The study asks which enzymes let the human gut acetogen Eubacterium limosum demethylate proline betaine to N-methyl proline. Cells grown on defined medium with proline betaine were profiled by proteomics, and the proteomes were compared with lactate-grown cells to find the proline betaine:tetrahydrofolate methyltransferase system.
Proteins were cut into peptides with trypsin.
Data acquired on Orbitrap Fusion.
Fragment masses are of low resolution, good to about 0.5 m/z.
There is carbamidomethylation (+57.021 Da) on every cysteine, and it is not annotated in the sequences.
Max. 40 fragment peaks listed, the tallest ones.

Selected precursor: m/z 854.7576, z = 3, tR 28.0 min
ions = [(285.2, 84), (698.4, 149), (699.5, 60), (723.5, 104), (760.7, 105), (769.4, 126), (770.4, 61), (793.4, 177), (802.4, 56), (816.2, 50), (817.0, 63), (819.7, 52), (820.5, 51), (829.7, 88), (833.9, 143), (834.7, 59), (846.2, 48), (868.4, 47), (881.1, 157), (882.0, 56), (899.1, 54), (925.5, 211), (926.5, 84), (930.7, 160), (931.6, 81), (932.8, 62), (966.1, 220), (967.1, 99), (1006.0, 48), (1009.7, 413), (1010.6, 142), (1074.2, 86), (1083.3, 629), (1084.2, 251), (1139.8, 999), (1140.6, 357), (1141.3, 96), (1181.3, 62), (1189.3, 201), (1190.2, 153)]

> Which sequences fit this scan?
NAVLFSAVEDNYKSVGVAGNADGHK - secure

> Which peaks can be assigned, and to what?
285.2 [b3], 698.4 [y7], 699.5 [y7 13C], 769.4 [y8], 770.4 [y8 13C], 793.4 [y23+++], 802.4 [b8], 819.7 [b15++], 868.4 [y9], 881.1 [y17++], 925.5 [y10], 926.5 [y10 13C], 930.7 [y18++], 966.1 [y19++], 1009.7 [y20++], 1074.2 [y21-H2O++], 1083.3 [y21++], 1139.8 [y22++], 1189.3 [y23++]

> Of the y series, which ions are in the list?
y7, y8, y9, y10, y17, y18, y19, y20, y21, y22 and y23.

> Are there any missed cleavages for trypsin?
Missed cleavages: 1; C-terminal to K13.

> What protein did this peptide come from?
Acetyl-CoA decarbonylase/synthase complex subunit delta (acsD, A0AAC9QTQ6), residues 149 to 173.

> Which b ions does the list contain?
b3, b8 and b15.